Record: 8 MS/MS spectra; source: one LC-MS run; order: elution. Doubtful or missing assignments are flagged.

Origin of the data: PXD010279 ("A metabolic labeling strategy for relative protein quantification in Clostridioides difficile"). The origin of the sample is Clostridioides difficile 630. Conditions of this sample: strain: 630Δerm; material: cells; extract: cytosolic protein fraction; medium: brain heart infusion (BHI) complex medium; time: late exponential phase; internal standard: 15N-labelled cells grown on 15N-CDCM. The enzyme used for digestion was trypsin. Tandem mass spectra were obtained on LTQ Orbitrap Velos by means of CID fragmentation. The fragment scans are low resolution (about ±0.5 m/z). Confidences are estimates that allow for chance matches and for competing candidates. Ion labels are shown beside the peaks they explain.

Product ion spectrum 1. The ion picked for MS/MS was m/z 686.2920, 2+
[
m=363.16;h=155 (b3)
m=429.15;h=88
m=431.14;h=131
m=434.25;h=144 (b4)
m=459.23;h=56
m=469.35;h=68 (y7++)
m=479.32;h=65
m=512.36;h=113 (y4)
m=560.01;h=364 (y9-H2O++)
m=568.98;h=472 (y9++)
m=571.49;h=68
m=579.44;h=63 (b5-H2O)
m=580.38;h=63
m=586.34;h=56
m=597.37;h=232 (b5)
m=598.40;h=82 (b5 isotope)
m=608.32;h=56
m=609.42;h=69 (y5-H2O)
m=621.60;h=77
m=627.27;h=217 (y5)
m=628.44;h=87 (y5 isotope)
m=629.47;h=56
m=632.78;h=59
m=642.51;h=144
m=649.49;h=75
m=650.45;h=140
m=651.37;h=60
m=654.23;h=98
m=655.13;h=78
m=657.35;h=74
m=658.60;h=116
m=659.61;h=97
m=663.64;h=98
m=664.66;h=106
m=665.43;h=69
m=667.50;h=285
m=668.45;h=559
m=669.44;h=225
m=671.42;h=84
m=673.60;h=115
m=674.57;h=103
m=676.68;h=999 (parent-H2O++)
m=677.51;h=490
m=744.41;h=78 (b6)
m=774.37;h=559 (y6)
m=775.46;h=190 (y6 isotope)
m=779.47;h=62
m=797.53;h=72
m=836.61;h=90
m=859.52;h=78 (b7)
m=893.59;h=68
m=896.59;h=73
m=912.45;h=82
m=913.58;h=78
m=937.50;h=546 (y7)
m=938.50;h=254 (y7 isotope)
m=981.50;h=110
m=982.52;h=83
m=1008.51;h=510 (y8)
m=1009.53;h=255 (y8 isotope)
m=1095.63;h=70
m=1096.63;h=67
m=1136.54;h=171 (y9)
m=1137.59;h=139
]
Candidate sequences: {"YAQAYFDYDSK via the M+1 peak": 0.90}
Modified residues: none
Cleavages seen: 6 of 10
Stretches of unproven order: Y1-A2, Y8-K11

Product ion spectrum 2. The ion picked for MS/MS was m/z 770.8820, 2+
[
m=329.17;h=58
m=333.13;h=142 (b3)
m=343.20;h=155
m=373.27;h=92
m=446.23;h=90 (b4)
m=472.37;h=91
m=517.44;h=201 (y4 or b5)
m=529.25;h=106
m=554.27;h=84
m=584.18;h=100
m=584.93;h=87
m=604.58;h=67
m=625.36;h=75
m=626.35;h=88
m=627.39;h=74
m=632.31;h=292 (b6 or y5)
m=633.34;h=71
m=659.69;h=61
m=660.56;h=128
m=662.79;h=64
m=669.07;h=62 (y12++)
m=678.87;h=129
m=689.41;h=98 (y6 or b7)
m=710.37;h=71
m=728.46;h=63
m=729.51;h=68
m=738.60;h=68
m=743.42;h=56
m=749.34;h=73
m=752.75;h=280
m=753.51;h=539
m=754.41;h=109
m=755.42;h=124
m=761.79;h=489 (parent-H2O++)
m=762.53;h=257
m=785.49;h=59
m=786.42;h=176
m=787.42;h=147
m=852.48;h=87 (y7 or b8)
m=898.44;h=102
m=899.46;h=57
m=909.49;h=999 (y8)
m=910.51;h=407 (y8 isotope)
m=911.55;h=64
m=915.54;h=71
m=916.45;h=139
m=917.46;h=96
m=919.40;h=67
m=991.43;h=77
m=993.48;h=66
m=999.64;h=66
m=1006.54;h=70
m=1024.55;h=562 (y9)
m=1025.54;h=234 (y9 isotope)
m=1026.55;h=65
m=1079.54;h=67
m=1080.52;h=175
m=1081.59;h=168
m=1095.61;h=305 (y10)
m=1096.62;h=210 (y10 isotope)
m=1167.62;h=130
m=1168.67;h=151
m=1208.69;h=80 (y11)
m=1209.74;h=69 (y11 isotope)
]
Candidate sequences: {"GFQIAN[Deamidated]GYGDLKEK": 0.98}
Modified residues: deamidation on N6
Cleavages seen: 5 of 13
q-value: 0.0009
Stretches of unproven order: G1-F2, G7-K14

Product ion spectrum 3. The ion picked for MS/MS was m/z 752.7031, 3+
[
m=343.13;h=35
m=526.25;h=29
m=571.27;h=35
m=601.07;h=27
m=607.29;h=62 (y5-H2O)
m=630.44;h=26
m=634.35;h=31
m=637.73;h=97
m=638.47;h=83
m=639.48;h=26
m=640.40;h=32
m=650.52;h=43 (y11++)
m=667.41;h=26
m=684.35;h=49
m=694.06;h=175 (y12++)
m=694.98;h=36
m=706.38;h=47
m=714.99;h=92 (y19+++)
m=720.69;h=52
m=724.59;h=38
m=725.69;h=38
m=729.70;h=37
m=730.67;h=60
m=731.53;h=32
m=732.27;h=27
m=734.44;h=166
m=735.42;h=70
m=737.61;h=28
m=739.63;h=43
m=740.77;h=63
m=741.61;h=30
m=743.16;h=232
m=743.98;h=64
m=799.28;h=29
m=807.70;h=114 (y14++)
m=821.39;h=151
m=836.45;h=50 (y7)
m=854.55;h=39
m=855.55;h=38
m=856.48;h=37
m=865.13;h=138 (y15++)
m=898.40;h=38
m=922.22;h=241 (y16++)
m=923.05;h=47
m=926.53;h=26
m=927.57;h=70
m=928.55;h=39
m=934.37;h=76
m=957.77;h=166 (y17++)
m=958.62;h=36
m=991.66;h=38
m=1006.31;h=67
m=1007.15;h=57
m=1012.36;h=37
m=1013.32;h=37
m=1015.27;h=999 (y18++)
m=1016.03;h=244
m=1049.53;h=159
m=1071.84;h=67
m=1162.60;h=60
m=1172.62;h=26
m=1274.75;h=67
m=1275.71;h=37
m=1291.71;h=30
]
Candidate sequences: {"ILDANDNLSVQVHPNDEYAK via the M+1 peak": 0.95}
Modified residues: none
Cleavages seen: 9 of 19
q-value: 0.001
Stretches of unproven order: N7-L8, V10-H13, P14-K20

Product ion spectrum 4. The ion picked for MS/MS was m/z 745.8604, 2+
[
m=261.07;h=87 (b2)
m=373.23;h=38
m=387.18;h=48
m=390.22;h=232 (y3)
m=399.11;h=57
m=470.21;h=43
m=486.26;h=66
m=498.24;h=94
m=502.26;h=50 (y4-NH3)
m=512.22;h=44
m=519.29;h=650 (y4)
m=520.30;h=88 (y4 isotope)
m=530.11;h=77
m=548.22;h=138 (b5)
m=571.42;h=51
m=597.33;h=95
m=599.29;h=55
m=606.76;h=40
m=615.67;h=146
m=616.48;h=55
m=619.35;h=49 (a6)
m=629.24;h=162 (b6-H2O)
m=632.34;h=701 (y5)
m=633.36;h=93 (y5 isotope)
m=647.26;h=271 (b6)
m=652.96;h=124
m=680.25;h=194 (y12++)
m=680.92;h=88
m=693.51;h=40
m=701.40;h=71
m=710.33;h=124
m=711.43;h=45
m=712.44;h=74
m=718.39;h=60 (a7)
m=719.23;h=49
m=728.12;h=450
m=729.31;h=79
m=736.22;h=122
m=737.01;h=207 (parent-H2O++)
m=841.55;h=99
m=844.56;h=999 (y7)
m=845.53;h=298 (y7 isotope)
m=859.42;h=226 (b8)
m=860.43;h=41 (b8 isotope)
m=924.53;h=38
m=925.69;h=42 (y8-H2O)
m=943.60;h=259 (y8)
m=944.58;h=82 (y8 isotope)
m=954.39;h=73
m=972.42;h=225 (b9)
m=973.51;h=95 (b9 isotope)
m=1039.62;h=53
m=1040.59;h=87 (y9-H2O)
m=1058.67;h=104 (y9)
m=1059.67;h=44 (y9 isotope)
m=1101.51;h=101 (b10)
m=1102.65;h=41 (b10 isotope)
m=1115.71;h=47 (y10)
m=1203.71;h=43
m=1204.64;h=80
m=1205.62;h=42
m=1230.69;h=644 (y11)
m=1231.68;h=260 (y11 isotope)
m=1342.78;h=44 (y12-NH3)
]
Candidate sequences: {"MEN[Deamidated]GDVVLLENTR": 0.98}
Modified residues: deamidation on N3
Cleavages seen: 9 of 12
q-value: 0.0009
Stretches of unproven order: V7-L8, N11-R13

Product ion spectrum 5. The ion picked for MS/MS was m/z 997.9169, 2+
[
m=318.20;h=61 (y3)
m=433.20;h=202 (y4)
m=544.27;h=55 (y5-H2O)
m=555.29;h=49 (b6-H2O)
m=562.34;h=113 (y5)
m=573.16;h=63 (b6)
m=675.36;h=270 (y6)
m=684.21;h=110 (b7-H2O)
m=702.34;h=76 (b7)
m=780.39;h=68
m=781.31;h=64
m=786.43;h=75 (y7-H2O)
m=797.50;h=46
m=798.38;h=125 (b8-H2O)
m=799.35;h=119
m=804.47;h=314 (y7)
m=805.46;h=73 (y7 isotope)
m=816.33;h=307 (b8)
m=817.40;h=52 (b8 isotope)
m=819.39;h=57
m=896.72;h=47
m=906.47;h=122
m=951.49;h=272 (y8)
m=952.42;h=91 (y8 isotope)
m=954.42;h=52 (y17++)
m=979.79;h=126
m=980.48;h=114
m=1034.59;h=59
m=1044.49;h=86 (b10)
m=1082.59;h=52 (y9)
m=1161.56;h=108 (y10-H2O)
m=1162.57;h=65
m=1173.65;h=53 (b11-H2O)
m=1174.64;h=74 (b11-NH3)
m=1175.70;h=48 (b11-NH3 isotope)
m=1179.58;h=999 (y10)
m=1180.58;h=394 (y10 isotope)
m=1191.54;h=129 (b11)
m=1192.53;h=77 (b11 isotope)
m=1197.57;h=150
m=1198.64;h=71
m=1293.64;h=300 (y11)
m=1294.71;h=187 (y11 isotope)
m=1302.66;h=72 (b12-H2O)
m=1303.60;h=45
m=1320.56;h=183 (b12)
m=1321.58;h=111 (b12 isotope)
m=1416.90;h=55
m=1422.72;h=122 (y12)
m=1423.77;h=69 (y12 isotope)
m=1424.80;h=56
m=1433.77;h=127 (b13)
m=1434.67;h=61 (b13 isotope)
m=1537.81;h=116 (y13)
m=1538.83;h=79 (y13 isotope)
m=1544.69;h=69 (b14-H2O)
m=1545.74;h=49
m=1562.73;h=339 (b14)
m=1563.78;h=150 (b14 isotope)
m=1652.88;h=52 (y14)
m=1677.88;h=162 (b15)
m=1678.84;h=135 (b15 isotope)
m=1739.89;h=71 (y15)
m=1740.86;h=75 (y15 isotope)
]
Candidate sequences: {"SPASDDENPMFELEN[Deamidated]GNK": 0.90, "SPASDDENPMFELENGN[Deamidated]K": 0.05}
Positional isomers that this scan does not fully resolve.
Modified residues: deamidation on N15
Cleavages seen: 14 of 17
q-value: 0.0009
Stretches of unproven order: P2-A3, G16-K18

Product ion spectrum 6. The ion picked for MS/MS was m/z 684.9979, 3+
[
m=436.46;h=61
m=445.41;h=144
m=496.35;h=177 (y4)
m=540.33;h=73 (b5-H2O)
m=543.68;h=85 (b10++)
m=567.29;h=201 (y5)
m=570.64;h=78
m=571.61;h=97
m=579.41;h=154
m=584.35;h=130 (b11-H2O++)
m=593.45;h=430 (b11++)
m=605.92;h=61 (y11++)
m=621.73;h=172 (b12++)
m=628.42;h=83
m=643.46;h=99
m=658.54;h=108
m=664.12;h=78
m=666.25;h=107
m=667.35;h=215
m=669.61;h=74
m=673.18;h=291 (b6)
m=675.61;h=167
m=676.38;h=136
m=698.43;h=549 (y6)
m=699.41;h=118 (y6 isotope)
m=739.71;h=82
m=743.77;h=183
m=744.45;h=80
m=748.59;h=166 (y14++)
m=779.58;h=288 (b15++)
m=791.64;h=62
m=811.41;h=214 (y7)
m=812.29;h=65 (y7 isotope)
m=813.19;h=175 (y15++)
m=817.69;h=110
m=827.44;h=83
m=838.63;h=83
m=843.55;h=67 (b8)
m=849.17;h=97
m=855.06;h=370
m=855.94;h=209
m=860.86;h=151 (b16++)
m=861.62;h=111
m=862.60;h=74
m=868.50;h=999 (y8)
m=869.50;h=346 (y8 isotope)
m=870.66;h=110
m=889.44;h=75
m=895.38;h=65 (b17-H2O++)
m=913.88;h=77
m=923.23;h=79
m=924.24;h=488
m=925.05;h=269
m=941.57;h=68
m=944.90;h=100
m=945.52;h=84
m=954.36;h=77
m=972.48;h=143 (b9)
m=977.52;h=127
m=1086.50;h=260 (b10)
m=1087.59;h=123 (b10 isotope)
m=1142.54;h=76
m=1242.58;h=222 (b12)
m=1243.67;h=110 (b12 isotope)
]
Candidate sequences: {"EALDEN[Deamidated]GLENVGIMAYSVK": 0.95}
Modified residues: deamidation on N6
Cleavages seen: 12 of 18
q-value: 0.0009
Stretches of unproven order: E1-D4, G7-L8, S17-K19

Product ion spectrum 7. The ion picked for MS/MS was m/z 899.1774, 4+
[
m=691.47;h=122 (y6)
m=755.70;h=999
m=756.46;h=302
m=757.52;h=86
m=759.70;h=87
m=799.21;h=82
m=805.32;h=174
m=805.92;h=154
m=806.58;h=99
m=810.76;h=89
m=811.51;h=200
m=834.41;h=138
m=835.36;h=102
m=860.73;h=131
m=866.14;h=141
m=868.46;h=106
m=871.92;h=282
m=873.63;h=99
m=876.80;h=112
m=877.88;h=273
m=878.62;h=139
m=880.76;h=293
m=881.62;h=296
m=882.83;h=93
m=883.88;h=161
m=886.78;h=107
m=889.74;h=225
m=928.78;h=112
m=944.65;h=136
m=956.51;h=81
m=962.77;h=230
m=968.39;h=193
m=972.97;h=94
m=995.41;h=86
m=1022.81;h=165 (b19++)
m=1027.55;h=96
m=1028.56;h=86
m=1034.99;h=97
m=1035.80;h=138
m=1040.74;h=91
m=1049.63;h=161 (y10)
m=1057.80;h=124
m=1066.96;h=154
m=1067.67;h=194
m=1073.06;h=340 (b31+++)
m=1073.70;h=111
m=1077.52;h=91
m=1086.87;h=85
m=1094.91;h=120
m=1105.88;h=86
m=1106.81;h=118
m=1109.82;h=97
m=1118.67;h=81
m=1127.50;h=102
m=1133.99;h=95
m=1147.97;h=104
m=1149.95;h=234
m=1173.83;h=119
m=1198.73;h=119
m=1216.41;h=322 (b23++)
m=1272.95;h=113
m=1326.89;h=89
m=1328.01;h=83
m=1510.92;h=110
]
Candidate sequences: {"GHITNSANEVVAEATEKYENSADLSAEANSITEK via the M+1 peak": 0.25, "GHTTNSANEVVAEAIEKYENSADLSAEANSITEK via the M+1 peak": 0.10, "GHITN[Deamidated]SANEVVAEATEKYENSADLSAEANSITEK": 0.05, "GHITNSAN[Deamidated]EVVAEATEKYENSADLSAEANSITEK": 0.05}

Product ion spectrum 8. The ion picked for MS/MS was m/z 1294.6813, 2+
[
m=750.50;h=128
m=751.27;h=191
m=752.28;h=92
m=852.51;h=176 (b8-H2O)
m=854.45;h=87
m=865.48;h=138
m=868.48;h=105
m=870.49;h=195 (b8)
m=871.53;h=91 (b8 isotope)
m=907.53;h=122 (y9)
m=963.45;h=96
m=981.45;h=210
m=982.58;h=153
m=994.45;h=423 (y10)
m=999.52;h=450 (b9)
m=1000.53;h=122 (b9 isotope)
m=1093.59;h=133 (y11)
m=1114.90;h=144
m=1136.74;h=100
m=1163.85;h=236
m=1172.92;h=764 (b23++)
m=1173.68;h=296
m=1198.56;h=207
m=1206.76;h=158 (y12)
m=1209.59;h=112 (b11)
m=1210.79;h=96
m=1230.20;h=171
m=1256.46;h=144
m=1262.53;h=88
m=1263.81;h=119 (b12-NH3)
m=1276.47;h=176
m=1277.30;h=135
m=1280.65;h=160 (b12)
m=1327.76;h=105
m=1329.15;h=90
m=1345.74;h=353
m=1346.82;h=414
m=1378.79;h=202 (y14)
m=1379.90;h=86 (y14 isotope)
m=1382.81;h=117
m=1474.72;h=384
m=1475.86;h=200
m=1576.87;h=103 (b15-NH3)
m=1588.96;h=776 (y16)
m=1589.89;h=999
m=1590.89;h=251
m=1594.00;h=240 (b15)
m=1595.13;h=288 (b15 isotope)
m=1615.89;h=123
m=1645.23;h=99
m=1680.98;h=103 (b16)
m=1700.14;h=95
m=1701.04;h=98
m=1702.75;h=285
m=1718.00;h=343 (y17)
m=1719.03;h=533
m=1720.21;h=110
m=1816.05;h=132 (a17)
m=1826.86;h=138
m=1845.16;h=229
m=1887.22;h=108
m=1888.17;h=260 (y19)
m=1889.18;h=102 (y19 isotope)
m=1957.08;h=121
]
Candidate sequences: {"EKAEELGIEPLATIVSYGTAGVDPK via the M+1 peak": 0.90}
Modified residues: none
Cleavages seen: 10 of 24
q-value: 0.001
Stretches of unproven order: E1-L6, G7-I8, P10-L11, Y17-D23, P24-K25